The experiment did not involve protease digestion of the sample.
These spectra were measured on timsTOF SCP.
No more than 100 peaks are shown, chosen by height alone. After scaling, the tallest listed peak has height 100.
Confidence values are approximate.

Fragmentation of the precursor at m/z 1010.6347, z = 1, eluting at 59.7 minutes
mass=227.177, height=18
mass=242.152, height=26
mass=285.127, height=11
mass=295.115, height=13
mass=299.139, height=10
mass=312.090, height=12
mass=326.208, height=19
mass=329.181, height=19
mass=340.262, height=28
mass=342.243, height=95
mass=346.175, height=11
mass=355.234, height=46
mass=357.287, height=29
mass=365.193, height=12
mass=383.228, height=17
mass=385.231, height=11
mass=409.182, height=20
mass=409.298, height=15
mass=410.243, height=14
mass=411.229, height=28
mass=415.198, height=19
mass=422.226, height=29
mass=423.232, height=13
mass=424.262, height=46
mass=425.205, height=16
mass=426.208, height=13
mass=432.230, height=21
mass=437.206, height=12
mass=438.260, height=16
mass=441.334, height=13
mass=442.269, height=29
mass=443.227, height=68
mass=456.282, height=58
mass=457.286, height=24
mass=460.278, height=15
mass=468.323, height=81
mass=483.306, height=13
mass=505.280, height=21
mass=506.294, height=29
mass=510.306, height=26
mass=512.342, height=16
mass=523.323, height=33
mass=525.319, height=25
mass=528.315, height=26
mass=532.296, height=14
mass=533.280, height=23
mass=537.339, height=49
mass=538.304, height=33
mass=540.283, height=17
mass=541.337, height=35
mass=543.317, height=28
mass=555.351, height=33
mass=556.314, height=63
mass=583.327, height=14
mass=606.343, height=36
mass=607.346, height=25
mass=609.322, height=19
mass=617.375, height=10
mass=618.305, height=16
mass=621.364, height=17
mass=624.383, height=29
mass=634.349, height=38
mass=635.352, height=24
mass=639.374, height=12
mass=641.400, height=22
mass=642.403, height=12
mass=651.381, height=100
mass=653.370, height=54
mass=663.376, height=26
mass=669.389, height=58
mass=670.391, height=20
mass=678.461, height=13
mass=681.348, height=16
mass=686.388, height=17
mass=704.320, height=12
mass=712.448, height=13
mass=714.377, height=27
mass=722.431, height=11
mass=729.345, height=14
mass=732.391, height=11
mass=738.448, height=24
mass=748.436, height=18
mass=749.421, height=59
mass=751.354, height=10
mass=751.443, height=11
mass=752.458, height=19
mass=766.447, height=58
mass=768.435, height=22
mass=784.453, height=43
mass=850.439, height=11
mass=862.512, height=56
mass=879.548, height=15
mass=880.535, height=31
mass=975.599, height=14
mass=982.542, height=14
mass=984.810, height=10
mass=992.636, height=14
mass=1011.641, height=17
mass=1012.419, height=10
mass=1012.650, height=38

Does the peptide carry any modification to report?
Negative.

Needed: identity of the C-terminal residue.
Leucine or isoleucine [L/I].

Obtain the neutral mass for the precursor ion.
The expression (m/z − 1.00728) × 1 evaluates to 1009.627 Da.

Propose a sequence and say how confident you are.
IILQSNPLL - 99%

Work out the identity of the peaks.
342.24 -> y3 | 456.28 -> y4 | 543.32 -> y5 | 784.45 -> y7 | 227.18 -> b2 | 340.26 -> b3 | 468.32 -> b4 | 555.35 -> b5 | 669.39 -> b6 | 766.45 -> b7 | 879.55 -> b8 | 525.32 -> y5-H2O | 653.37 -> y6-H2O | 880.54 -> y8-NH3 | 537.34 -> b5-H2O | 651.38 -> b6-H2O | 748.44 -> b7-H2O | 749.42 -> b7-NH3 | 862.51 -> b8-NH3 | 641.40 -> a6 | 738.45 -> a7 | 992.64 -> p-H2O | 299.14 -> int(SNP) | 329.18 -> int(LQS) | 355.23 -> int(ILQ) | 442.27 -> int(ILQS) | 443.23 -> int(LQSN) | 457.29 -> y4 13C | 642.40 -> a6 13C | 670.39 -> b6 13C